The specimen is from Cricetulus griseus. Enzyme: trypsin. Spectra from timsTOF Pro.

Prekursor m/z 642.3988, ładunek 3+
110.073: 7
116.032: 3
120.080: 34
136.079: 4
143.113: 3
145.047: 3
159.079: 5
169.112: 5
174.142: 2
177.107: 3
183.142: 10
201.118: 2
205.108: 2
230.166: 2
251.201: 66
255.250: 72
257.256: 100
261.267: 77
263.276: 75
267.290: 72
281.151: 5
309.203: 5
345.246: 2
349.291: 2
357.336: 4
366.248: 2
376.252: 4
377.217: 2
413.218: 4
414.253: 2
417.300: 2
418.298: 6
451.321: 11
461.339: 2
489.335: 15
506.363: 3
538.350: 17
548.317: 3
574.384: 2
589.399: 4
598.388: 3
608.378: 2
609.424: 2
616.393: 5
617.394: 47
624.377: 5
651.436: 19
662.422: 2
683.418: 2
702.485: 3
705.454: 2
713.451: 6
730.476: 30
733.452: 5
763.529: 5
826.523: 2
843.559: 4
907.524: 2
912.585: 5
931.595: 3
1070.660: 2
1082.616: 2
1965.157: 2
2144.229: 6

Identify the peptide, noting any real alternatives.
(+304.21)-LAQILSAC(+57.02)ILSK(+304.21) (99%)

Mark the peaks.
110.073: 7 [unassigned]
116.032: 3 [unassigned]
120.080: 34 [unassigned]
136.079: 4 [unassigned]
143.113: 3 [unassigned]
145.047: 3 [unassigned]
159.079: 5 [unassigned]
169.112: 5 [unassigned]
174.142: 2 [unassigned]
177.107: 3 [unassigned]
183.142: 10 [unassigned]
201.118: 2 [unassigned]
205.108: 2 [unassigned]
230.166: 2 [unassigned]
251.201: 66 [unassigned]
255.250: 72 [unassigned]
257.256: 100 [unassigned]
261.267: 77 [unassigned]
263.276: 75 [unassigned]
267.290: 72 [unassigned]
281.151: 5 [unassigned]
309.203: 5 [unassigned]
345.246: 2 [unassigned]
349.291: 2 [unassigned]
357.336: 4 [unassigned]
366.248: 2 [unassigned]
376.252: 4 [unassigned]
377.217: 2 [unassigned]
413.218: 4 [unassigned]
414.253: 2 [unassigned]
417.300: 2 [unassigned]
418.298: 6 [b_1]
451.321: 11 [y_1]
461.339: 2 [a_2]
489.335: 15 [b_2]
506.363: 3 [unassigned]
538.350: 17 [y_2]
548.317: 3 [unassigned]
574.384: 2 [unassigned]
589.399: 4 [a_3]
598.388: 3 [unassigned]
608.378: 2 [unassigned]
609.424: 2 [unassigned]
616.393: 5 [unassigned]
617.394: 47 [b_3]
624.377: 5 [unassigned]
651.436: 19 [y_3]
662.422: 2 [unassigned]
683.418: 2 [unassigned]
702.485: 3 [a_4]
705.454: 2 [unassigned]
713.451: 6 [b_4-NH3]
730.476: 30 [b_4]
733.452: 5 [unassigned]
763.529: 5 [unassigned]
826.523: 2 [unassigned]
843.559: 4 [b_5]
907.524: 2 [y_5-NH3]
912.585: 5 [b_6-H2O]
931.595: 3 [unassigned]
1070.660: 2 [unassigned]
1082.616: 2 [y_7]
1965.157: 2 [unassigned]
2144.229: 6 [unassigned]